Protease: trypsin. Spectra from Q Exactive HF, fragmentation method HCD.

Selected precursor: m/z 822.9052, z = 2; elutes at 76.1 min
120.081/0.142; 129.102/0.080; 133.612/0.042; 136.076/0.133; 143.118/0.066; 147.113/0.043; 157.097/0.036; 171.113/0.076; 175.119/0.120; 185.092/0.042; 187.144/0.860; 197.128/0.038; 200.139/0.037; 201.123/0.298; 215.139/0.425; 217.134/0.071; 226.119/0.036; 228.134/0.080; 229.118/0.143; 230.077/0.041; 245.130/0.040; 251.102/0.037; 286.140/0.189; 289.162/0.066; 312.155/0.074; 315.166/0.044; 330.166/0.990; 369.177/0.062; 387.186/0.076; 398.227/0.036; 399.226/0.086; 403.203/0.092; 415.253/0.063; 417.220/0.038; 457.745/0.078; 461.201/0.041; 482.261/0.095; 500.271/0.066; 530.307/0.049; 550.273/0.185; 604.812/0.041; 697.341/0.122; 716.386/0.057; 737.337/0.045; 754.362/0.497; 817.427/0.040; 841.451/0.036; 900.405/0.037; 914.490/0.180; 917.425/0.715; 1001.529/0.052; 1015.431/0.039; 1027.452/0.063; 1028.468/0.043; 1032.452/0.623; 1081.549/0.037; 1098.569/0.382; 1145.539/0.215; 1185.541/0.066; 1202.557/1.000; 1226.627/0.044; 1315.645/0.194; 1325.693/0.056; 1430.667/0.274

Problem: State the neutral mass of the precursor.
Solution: Neutral mass: 1643.796 Da; formula: (m/z − 1.00728) × 2.

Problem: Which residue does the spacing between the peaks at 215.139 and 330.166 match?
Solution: Here the gap is 115.027, a match for aspartate (D) with its residue mass of 115.027.

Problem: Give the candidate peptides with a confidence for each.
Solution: TLDIGLDYGFFNNR (99%)

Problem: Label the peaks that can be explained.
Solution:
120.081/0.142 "Imm-F"; 129.102/0.080 "?"; 133.612/0.042 "?"; 136.076/0.133 "Imm-Y"; 143.118/0.066 "int IG-CO"; 147.113/0.043 "?"; 157.097/0.036 "?"; 171.113/0.076 "int IG"; 175.119/0.120 "y1"; 185.092/0.042 "?"; 187.144/0.860 "a2"; 197.128/0.038 "b2-H2O"; 200.139/0.037 "?"; 201.123/0.298 "int LD-CO"; 215.139/0.425 "b2"; 217.134/0.071 "?"; 226.119/0.036 "?"; 228.134/0.080 "?"; 229.118/0.143 "int LD"; 230.077/0.041 "?"; 245.130/0.040 "?"; 251.102/0.037 "?"; 286.140/0.189 "int DIG"; 289.162/0.066 "y2"; 312.155/0.074 "b3-H2O"; 315.166/0.044 "?"; 330.166/0.990 "b3"; 369.177/0.062 "?"; 387.186/0.076 "?"; 398.227/0.036 "?"; 399.226/0.086 "int LDIG"; 403.203/0.092 "y3"; 415.253/0.063 "?"; 417.220/0.038 "?"; 457.745/0.078 "?"; 461.201/0.041 "?"; 482.261/0.095 "b5-H2O"; 500.271/0.066 "b5"; 530.307/0.049 "?"; 550.273/0.185 "y4"; 604.812/0.041 "?"; 697.341/0.122 "y5"; 716.386/0.057 "?"; 737.337/0.045 "y6-NH3"; 754.362/0.497 "y6"; 817.427/0.040 "?"; 841.451/0.036 "?"; 900.405/0.037 "y7-NH3"; 914.490/0.180 "?"; 917.425/0.715 "y7"; 1001.529/0.052 "?"; 1015.431/0.039 "y8-NH3"; 1027.452/0.063 "?"; 1028.468/0.043 "?"; 1032.452/0.623 "y8"; 1081.549/0.037 "?"; 1098.569/0.382 "?"; 1145.539/0.215 "y9"; 1185.541/0.066 "y10-NH3"; 1202.557/1.000 "y10"; 1226.627/0.044 "?"; 1315.645/0.194 "y11"; 1325.693/0.056 "?"; 1430.667/0.274 "y12"